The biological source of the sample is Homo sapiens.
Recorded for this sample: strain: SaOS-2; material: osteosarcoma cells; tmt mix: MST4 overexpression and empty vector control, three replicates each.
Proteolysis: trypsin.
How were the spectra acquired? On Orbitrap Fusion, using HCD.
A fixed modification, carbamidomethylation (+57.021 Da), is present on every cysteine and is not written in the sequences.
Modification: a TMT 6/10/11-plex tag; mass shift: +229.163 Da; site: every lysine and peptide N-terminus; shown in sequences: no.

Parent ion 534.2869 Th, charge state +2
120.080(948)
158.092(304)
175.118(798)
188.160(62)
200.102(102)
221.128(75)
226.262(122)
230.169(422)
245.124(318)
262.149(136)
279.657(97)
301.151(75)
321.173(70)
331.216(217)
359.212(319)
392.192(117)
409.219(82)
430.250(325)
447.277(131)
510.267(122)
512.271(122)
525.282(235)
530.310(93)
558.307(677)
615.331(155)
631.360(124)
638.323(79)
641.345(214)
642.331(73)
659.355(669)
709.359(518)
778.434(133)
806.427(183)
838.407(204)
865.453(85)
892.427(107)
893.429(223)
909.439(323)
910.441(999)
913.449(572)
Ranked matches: {"EAQTFSR": 0.99}
PTMs: only the fixed ones | Theoretical neutral mass: 1066.5610 Da | Precursor mass error: -1.7 ppm | Protein match: Tyrosine-protein kinase BAZ1B (BAZ1B, Q9UIG0) | Location: 1158-1164 | Species: Homo sapiens | Neutral mass: 1066.559 Da | Order not fixed by the main ion series: none
Fragment assignments: 120.080 = Imm-F; 158.092 = y1-NH3; 175.118 = y1; 200.102 = int(AQ); 230.169 = cleaved tag; 245.124 = y2-NH3; 262.149 = y2; 301.151 = int(AQT); 331.216 = a1; 359.212 = b1; 392.192 = y3-NH3; 409.219 = y3; 430.250 = b2; 510.267 = y4; 525.282 = prec-H2O²⁺; 530.310 = a3; 558.307 = b3; 631.360 = a4; 638.323 = y5; 641.345 = b4-H2O; 642.331 = b4-NH3; 659.355 = b4; 709.359 = y6; 806.427 = b5